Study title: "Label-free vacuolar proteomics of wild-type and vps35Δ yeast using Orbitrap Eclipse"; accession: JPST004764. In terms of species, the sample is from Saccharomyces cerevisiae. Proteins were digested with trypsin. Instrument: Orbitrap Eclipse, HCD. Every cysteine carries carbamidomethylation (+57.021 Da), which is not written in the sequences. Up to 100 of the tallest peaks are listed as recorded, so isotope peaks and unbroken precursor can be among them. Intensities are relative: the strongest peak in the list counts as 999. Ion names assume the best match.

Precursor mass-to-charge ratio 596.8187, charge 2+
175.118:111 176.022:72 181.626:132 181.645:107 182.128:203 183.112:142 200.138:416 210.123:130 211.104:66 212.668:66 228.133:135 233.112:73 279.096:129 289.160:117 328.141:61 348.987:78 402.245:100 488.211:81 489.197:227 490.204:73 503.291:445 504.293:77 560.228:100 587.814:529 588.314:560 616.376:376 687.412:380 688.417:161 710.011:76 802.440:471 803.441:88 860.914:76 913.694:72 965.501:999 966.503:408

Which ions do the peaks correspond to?
y1	175.118
y2	289.160
y3	402.245
y4	503.291
y5	616.376
y6	687.412
y7	802.440
y8	965.501
b2	228.133
b2-H2O	210.123
b4-H2O	488.211
b4-NH3	489.197
b5-NH3	560.228
a2	200.138
precursor-H2O++	587.814
int(YD)	279.096
b4-NH3 M+1	490.204
y4 M+1	504.293
precursor-H2O++ M+1	588.314
y6 M+1	688.417
y7 M+1	803.441
y8 M+1	966.503

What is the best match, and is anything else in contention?
  QVYDALTLNR (almost certain, 99%)

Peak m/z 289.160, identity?
The peak at m/z 289.160 is assigned to y2, which represents the last 2 residues (NR), charge 1+.

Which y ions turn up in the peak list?
y1, y2, y3, y4, y5, y6, y7 and y8.